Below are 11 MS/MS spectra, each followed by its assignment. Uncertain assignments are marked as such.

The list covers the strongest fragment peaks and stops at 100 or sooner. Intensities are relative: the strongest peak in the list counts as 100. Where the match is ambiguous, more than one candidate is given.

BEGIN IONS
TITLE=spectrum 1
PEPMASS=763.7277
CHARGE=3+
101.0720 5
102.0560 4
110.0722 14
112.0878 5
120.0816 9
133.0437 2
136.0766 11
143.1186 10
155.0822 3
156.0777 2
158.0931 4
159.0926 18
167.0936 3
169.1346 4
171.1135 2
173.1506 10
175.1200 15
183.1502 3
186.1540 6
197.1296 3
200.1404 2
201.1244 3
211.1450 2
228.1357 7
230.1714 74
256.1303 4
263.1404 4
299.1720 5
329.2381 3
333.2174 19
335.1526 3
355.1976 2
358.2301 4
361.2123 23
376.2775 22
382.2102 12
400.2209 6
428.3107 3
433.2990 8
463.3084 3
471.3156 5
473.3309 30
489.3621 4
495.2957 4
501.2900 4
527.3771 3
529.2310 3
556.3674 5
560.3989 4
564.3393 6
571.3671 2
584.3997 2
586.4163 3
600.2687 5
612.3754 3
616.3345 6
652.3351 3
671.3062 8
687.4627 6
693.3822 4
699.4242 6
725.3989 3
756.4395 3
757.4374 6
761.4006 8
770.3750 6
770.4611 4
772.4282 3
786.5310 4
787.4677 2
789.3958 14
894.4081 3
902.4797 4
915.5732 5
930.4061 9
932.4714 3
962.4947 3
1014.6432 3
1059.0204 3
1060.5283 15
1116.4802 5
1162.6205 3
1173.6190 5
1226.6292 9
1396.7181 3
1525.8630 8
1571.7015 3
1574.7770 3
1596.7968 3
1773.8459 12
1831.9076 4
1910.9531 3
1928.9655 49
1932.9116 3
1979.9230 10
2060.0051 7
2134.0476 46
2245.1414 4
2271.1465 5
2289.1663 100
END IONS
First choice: (+229.16)-MPSAVGYQPTLAEEMGK(+229.16) with a sodium ion in place of a proton (+21.982 Da); the site is not settled (90%)
Matched peaks: 101.0720 (imm(Q)), 102.0560 (imm(E)), 136.0766 (imm(Y)), 228.1357 (int. AVG), 230.1714 (cleaved tag), 256.1303 (int. PSA), 333.2174 (a1), 355.1976 (int. PSAV), 361.2123 (b1), 376.2775 (y1), 433.2990 (y2), 564.3393 (y3), 616.3345 (b4), 693.3822 (y4), 772.4282 (b6), 1226.6292 (y9), 1574.7770 (y12), 1596.7968 (b13), 1831.9076 (y15), 1910.9531 (y16-H2O), 1928.9655 (y16), 2289.1663 (prec)

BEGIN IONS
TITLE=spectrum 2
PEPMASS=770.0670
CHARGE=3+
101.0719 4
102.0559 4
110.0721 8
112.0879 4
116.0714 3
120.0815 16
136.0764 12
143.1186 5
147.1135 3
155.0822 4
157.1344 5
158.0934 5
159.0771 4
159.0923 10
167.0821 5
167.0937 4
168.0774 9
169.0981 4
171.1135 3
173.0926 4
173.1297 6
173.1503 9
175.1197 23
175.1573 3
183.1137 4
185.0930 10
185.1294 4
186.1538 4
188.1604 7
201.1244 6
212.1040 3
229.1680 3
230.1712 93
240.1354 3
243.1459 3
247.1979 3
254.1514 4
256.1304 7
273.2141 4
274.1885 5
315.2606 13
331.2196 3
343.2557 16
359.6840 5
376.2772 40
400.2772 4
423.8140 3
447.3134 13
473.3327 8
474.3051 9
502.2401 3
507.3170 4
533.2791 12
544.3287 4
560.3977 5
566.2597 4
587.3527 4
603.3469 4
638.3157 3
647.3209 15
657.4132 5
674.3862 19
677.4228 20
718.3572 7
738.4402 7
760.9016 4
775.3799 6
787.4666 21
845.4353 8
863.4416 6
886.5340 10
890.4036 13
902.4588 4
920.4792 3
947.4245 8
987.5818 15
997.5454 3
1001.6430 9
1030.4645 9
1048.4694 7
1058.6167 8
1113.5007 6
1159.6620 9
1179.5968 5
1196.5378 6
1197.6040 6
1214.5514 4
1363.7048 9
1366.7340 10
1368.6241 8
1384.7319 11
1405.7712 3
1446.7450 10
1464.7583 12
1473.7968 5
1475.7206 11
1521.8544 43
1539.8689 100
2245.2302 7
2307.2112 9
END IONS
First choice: (+229.16)-TSDNAGDGTTTATVLAQ(+0.98)SIVR (99%)
Calculated monoisotopic mass: 2307.1757 Da
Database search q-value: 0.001
Residues whose order the peaks leave open: S2-D3, S18-I19
Matched peaks: 112.0879 (imm(R-NH3)), 158.0934 (y1-NH3), 175.1197 (y1), 230.1712 (cleaved tag), 274.1885 (y2), 331.2196 (b1), 474.3051 (y4), 533.2791 (b3), 603.3469 (y5), 647.3209 (b4), 674.3862 (y6), 718.3572 (b5), 775.3799 (b6), 787.4666 (y7), 886.5340 (y8), 890.4036 (b7), 947.4245 (b8), 987.5818 (y9), 1030.4645 (b9-H2O), 1048.4694 (b9), 1058.6167 (y10), 1159.6620 (y11)

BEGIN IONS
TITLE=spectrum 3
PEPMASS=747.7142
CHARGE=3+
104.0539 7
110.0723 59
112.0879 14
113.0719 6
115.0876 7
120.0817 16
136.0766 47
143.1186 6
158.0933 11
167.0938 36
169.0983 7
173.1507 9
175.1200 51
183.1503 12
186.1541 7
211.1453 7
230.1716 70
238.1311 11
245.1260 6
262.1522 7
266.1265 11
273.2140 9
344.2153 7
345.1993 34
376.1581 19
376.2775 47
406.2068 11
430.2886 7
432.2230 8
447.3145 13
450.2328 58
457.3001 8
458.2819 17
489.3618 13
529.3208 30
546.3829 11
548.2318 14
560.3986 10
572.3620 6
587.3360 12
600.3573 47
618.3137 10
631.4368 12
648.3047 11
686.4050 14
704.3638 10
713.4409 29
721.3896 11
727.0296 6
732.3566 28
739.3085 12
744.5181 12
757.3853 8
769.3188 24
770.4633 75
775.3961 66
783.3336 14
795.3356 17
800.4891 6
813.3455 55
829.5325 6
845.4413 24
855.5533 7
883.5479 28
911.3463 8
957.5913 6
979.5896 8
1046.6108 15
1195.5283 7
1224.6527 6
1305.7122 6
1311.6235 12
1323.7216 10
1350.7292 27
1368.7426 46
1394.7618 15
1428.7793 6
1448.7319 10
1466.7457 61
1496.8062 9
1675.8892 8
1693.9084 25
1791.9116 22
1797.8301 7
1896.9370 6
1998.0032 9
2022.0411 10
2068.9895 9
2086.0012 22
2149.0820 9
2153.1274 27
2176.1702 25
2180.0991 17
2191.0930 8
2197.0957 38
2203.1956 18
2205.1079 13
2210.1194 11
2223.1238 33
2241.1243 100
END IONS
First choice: (+229.16)-DIAALGIYPAVDPLDSTSR plus a calcium ion in place of two protons (+37.947 Da), site not determined (90%)
Matched peaks: 112.0879 (imm(R-NH3)), 136.0766 (imm(Y)), 158.0933 (y1-NH3), 175.1200 (y1), 230.1716 (cleaved tag), 245.1260 (y2-NH3), 262.1522 (y2), 345.1993 (b1), 430.2886 (a2), 432.2230 (y4-H2O), 450.2328 (y4), 458.2819 (b2), 529.3208 (b3), 548.2318 (y5-NH3), 572.3620 (a4), 600.3573 (b4), 713.4409 (b5), 757.3853 (y7-H2O), 770.4633 (b6), 775.3961 (y7), 855.5533 (a7), 883.5479 (b7), 911.3463 (y8-NH3), 1046.6108 (b8), 1195.5283 (y11), 1448.7319 (b12-H2O), 1466.7457 (b12), 1791.9116 (b15), 1896.9370 (y18), 2241.1243 (prec)

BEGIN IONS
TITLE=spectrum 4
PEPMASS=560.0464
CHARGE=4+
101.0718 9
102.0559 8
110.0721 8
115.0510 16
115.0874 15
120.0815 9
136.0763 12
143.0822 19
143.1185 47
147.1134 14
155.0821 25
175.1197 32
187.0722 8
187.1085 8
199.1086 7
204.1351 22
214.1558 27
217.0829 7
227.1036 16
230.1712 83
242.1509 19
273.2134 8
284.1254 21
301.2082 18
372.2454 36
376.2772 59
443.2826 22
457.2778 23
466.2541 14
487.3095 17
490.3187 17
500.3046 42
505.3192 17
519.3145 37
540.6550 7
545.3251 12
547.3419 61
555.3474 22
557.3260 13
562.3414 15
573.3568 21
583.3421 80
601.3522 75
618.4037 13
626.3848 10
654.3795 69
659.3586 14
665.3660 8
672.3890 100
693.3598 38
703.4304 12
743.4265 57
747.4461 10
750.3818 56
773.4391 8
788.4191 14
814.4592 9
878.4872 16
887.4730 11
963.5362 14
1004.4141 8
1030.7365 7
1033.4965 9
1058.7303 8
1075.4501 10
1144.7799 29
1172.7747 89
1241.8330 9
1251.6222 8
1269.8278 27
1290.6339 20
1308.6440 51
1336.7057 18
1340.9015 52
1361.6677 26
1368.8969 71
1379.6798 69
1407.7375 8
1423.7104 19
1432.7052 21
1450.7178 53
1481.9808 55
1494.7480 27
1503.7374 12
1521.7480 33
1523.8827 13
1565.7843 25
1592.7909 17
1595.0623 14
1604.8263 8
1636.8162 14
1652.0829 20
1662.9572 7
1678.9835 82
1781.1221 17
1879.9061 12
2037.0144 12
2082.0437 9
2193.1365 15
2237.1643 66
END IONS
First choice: unassigned

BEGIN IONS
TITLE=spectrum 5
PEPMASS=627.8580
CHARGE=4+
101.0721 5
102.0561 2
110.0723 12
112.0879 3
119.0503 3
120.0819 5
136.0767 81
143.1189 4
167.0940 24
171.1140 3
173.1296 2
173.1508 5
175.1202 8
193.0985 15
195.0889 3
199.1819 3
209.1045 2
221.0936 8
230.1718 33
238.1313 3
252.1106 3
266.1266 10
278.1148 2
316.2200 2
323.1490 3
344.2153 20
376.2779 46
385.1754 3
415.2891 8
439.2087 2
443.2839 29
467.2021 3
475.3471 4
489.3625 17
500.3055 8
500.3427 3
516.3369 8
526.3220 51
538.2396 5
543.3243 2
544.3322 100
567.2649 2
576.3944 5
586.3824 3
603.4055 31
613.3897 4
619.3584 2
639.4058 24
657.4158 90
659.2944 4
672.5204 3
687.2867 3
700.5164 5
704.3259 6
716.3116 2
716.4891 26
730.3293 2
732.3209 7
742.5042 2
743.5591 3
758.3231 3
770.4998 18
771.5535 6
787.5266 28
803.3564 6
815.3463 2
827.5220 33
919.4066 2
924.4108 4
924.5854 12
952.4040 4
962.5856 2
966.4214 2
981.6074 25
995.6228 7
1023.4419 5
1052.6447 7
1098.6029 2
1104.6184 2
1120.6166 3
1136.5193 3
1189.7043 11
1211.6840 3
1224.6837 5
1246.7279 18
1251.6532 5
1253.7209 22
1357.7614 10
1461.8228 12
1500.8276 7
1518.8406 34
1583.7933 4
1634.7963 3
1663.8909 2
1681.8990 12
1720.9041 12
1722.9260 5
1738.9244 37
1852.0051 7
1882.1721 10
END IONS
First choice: (+229.16)-NVTIIGYGSQGHAH(+57.02)ALNLK(+229.16) (40%) / (+229.16)-NVTIIGYGSQGH(+57.02)AHALNLK(+229.16) (35%) / other (25%)
Too few site-determining ions to place the modification firmly.
Matched peaks, assuming the first: 101.0721 (imm(Q)), 110.0723 (imm(H)), 136.0767 (imm(Y)), 143.1189 (int. IG-CO), 167.0940 (int. GH-CO), 171.1140 (int. IG), 193.0985 (int. GY-CO), 195.0889 (int. GH), 209.1045 (int. HA), 221.0936 (int. GY), 230.1718 (cleaved tag), 238.1313 (int. AH(+57.02)-CO), 266.1266 (int. AH(+57.02)), 278.1148 (int. GYG), 316.2200 (a1), 323.1490 (int. QGH), 344.2153 (b1), 376.2779 (y1), 415.2891 (a2), 443.2839 (b2), 489.3625 (y2), 516.3369 (a3), 526.3220 (b3-H2O), 544.3322 (b3), 586.3824 (y3-NH3), 603.4055 (y3), 639.4058 (b4-H2O), 657.4158 (b4), 716.4891 (y4), 742.5042 (a5), 770.4998 (b5), 787.5266 (y5), 827.5220 (b6), 981.6074 (y6), 1052.6447 (y7), 1189.7043 (y8), 1246.7279 (y9), 1357.7614 (y10-NH3), 1461.8228 (y11), 1500.8276 (y12-H2O), 1518.8406 (y12), 1663.8909 (y13-H2O), 1681.8990 (y13), 1720.9041 (y14-H2O), 1738.9244 (y14), 1852.0051 (y15)

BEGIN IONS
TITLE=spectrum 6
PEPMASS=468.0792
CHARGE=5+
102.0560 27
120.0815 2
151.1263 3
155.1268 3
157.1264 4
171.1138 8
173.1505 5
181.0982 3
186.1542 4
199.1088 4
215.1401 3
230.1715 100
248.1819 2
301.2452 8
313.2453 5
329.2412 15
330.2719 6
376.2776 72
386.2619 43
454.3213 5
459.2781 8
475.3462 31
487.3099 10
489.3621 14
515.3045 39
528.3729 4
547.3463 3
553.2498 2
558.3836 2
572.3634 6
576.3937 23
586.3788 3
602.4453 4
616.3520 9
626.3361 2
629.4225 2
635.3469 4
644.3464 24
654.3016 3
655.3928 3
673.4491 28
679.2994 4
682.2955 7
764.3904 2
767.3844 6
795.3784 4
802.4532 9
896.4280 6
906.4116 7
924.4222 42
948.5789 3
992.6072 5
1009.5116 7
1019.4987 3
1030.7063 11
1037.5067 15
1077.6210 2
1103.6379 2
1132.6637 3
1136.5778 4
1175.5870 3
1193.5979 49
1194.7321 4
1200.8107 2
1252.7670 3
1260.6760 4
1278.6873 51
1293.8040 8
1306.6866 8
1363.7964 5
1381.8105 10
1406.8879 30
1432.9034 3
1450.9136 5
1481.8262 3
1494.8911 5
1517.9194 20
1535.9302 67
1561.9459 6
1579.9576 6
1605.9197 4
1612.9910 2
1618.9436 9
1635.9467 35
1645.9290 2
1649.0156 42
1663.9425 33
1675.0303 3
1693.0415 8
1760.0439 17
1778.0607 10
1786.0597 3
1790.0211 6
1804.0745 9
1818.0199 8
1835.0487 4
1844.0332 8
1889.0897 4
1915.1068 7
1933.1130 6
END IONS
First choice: (+229.16)-VGEEIEIVGIK(+229.16)PTVK(+229.16) with a calcium ion in place of two protons (+37.947 Da) (unlocalised) (90%)
Matched peaks: 102.0560 (imm(E)), 171.1138 (int. GI), 181.0982 (int. PT-H2O), 199.1088 (int. PT), 230.1715 (cleaved tag), 301.2452 (a1), 329.2412 (b1), 376.2776 (y1), 386.2619 (b2), 475.3462 (y2), 487.3099 (a3), 515.3045 (b3), 528.3729 (int. GIK(+229.16)), 558.3836 (y3-H2O), 576.3937 (y3), 616.3520 (a4), 626.3361 (b4-H2O), 644.3464 (b4), 673.4491 (y4), 896.4280 (a6), 906.4116 (b6-H2O), 924.4222 (b6), 1009.5116 (a7), 1019.4987 (b7-H2O), 1030.7063 (y5), 1037.5067 (b7), 1136.5778 (b8), 1175.5870 (b9-H2O), 1193.5979 (b9), 1200.8107 (y7), 1278.6873 (a10), 1306.6866 (b10), 1561.9459 (y10-H2O), 1579.9576 (y10), 1635.9467 (a11), 1645.9290 (b11-H2O), 1663.9425 (b11), 1675.0303 (y11-H2O), 1693.0415 (y11), 1804.0745 (y12-H2O), 1844.0332 (b13-H2O), 1933.1130 (y13-H2O)

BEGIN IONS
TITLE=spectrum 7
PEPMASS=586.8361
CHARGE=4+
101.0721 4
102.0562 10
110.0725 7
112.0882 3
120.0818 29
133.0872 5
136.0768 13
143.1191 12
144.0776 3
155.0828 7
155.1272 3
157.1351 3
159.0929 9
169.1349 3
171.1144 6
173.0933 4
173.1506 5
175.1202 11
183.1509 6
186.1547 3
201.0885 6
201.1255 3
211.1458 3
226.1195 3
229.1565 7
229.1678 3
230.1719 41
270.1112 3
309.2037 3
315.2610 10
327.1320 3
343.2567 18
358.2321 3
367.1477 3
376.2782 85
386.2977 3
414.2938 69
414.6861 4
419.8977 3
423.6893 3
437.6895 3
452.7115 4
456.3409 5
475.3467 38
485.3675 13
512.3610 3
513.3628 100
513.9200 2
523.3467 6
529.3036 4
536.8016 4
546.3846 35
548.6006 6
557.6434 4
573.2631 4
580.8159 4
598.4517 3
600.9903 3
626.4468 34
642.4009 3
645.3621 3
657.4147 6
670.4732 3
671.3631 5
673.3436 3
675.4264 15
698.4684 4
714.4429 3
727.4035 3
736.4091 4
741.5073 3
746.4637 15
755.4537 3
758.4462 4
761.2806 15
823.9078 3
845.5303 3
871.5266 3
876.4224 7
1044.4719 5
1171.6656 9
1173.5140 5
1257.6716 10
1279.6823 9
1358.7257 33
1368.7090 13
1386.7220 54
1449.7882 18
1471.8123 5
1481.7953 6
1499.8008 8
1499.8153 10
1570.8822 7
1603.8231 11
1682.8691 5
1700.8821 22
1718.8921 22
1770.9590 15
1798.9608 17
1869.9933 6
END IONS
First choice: (+229.16)-IAVLPGDGIGPEIVAEAVK(+229.16), carrying a calcium ion in place of two protons (+37.947 Da) at an undetermined site (90%)
Matched peaks: 102.0562 (imm(E)), 143.1191 (int. AV-CO), 155.0828 (int. PG), 171.1144 (int. AV), 173.0933 (int. AE-CO), 183.1509 (int. LP-CO), 201.0885 (int. AE), 211.1458 (int. LP), 230.1719 (cleaved tag), 270.1112 (int. PGD), 315.2610 (a1), 327.1320 (int. PGDG), 343.2567 (b1), 376.2782 (y1), 386.2977 (a2), 414.2938 (b2), 475.3467 (y2), 485.3675 (a3), 513.3628 (b3), 546.3846 (y3), 598.4517 (a4), 626.4468 (b4), 657.4147 (y4-H2O), 675.4264 (y4), 746.4637 (y5), 845.5303 (y6), 1279.6823 (y10), 1358.7257 (a12), 1368.7090 (b12-H2O), 1386.7220 (b12), 1449.7882 (y12), 1471.8123 (a13), 1481.7953 (b13-H2O), 1499.8008 (b13), 1603.8231 (y14-H2O), 1700.8821 (y15-H2O), 1718.8921 (y15), 1770.9590 (a16), 1798.9608 (b16), 1869.9933 (b17)

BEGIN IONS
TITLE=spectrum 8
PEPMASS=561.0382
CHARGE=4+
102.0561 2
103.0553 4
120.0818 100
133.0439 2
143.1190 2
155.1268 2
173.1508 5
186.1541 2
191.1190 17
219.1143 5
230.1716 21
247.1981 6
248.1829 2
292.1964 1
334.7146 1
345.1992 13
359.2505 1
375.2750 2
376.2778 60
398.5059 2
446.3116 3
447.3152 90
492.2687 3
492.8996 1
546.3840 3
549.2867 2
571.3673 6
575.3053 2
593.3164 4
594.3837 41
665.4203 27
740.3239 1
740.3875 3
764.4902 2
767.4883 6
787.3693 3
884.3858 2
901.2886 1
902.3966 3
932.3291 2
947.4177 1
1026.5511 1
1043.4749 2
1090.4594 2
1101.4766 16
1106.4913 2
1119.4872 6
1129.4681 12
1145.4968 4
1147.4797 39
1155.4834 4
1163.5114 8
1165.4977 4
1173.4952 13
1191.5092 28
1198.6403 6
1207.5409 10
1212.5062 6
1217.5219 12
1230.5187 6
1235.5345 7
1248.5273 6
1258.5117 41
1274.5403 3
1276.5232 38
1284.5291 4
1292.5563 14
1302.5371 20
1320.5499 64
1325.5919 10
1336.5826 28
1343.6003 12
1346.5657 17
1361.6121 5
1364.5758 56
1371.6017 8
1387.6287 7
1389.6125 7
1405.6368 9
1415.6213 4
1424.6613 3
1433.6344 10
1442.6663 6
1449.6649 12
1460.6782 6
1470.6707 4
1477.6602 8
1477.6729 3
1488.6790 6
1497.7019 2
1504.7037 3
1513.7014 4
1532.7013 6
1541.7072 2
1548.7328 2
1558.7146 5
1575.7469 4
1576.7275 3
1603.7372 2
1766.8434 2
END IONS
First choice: (+229.16)-DFTFVC(+57.02)PTEIVAFAK(+229.16) with a calcium ion in place of two protons (+37.947 Da) (unlocalised) (90%)
Matched peaks: 120.0818 (imm(F)), 133.0439 (imm(C(cam))), 191.1190 (int. AF-CO), 219.1143 (int. AF), 230.1716 (cleaved tag), 345.1992 (b1), 359.2505 (y1-NH3), 376.2778 (y1), 447.3152 (y2), 492.2687 (b2), 575.3053 (b3-H2O), 593.3164 (b3), 594.3837 (y3), 665.4203 (y4), 740.3875 (b4), 764.4902 (y5), 1026.5511 (y7-H2O), 1336.5826 (a9), 1346.5657 (b9-H2O), 1364.5758 (b9), 1449.6649 (a10), 1477.6602 (b10), 1548.7328 (a11), 1558.7146 (b11-H2O), 1576.7275 (b11)

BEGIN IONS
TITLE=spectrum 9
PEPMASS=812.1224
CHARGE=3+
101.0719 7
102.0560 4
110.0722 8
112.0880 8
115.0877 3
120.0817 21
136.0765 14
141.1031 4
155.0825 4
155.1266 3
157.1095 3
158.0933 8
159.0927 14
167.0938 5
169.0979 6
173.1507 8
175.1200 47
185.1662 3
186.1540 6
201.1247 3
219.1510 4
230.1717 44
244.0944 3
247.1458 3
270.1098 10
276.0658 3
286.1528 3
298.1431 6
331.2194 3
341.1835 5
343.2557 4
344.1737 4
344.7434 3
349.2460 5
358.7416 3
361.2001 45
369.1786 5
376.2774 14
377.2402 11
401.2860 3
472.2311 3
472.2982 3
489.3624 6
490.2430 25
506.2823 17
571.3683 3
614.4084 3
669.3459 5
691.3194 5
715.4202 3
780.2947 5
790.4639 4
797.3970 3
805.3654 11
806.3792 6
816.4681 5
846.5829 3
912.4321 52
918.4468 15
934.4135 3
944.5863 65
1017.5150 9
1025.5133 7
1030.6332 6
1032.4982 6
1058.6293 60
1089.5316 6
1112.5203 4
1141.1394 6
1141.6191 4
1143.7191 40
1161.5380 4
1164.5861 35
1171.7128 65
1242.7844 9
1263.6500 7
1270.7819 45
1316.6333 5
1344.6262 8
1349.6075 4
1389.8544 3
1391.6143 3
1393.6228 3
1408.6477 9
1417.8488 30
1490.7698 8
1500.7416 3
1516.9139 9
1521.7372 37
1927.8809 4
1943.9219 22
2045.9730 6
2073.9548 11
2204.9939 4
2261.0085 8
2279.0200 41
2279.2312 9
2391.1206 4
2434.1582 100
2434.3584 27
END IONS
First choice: (+229.16)-EK(+229.16)LDNLVFVINC(+57.02)NLQ(+0.98)R (70%) / (+229.16)-EK(+229.16)LDNLVFVINC(+57.02)N(+0.98)LQR (25%)
Too few site-determining ions to place the modification firmly.
Matched peaks, assuming the first: 102.0560 (imm(E)), 112.0880 (imm(R-NH3)), 120.0817 (imm(F)), 157.1095 (y1-H2O), 158.0933 (y1-NH3), 175.1200 (y1), 230.1717 (cleaved tag), 286.1528 (y2-H2O), 331.2194 (a1), 358.7416 (b2++), 691.3194 (y5), 805.3654 (y6), 918.4468 (y7), 944.5863 (b4), 1017.5150 (y8), 1030.6332 (a5), 1058.6293 (b5), 1143.7191 (a6), 1164.5861 (y9), 1171.7128 (b6), 1242.7844 (a7), 1263.6500 (y10), 1270.7819 (b7), 1389.8544 (a8), 1417.8488 (b8), 1490.7698 (y12), 1516.9139 (b9), 2434.3584 (prec)

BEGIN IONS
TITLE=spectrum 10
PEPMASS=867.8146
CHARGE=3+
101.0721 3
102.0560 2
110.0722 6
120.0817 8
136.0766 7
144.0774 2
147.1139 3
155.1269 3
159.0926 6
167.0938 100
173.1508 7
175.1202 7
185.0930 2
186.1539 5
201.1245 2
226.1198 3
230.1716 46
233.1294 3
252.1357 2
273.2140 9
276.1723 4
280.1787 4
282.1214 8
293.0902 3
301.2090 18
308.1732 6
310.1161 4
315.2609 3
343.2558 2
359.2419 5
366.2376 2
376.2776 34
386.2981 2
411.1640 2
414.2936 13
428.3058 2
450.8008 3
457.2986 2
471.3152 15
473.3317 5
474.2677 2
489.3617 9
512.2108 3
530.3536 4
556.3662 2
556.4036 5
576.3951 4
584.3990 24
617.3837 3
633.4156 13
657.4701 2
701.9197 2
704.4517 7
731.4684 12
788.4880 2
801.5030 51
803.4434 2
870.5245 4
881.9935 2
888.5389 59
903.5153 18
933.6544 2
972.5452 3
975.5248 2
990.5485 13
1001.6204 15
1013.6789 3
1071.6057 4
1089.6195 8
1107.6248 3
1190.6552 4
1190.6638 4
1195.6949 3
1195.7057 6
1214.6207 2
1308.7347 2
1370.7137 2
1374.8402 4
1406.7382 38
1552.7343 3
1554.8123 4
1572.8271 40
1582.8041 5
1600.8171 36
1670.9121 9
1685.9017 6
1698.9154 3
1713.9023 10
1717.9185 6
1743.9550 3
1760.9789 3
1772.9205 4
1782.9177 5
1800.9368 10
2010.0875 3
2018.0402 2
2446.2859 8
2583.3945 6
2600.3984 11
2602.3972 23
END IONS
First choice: (+229.16)-ALGIFGDSVTTDH(+57.02)ISPAGSIK(+229.16) (90%)
Calculated monoisotopic mass: 2600.4216 Da
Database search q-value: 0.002
Residues whose order the peaks leave open: T11-D12
Matched peaks: 110.0722 (imm(H)), 120.0817 (imm(F)), 185.0930 (int. SP), 201.1245 (int. VT), 226.1198 (int. PAG), 230.1716 (cleaved tag), 273.2140 (a1), 280.1787 (int. H(+57.02)I-CO), 282.1214 (int. DH(+57.02)-CO), 301.2090 (b1), 308.1732 (int. H(+57.02)I), 310.1161 (int. DH(+57.02)), 376.2776 (y1), 386.2981 (a2), 411.1640 (int. TDH(+57.02)), 414.2936 (b2), 471.3152 (b3), 489.3617 (y2), 512.2108 (int. TTDH(+57.02)), 556.4036 (a4), 576.3951 (y3), 584.3990 (b4), 633.4156 (y4), 704.4517 (y5), 731.4684 (b5), 788.4880 (b6), 801.5030 (y6), 870.5245 (y7-H2O), 888.5389 (y7), 903.5153 (b7), 972.5452 (b8-H2O), 990.5485 (b8), 1001.6204 (y8), 1071.6057 (b9-H2O), 1089.6195 (b9), 1190.6638 (b10), 1195.6949 (y9), 1406.7382 (b12), 1572.8271 (a13), 1582.8041 (b13-H2O), 1600.8171 (b13), 1685.9017 (a14), 1698.9154 (y14), 1713.9023 (b14), 1782.9177 (b15-H2O), 1800.9368 (b15), 2018.0402 (y17)

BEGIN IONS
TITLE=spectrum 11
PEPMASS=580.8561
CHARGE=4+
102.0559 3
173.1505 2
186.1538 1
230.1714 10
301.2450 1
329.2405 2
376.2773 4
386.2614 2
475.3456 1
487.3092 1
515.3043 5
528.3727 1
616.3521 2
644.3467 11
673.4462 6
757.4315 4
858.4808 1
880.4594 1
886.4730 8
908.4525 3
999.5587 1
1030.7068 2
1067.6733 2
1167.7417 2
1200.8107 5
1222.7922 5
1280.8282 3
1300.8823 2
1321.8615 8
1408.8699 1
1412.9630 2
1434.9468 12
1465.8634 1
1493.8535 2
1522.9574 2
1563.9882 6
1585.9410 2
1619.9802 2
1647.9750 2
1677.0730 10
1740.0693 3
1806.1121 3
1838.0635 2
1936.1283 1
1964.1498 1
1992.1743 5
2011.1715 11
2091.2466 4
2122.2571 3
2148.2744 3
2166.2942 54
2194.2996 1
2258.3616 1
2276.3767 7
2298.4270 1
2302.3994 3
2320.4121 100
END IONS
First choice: unassigned

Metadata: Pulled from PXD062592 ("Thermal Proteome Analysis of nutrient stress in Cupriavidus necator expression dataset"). Source organism: Cupriavidus necator H16. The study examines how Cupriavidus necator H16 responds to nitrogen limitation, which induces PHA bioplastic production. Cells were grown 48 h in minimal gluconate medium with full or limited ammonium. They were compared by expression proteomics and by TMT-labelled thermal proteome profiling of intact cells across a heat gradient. Protein cleavage by trypsin. Note that the instrument was Q Exactive. Fragment m/z values are singly charged equivalents where a charge could be assigned, and as recorded otherwise.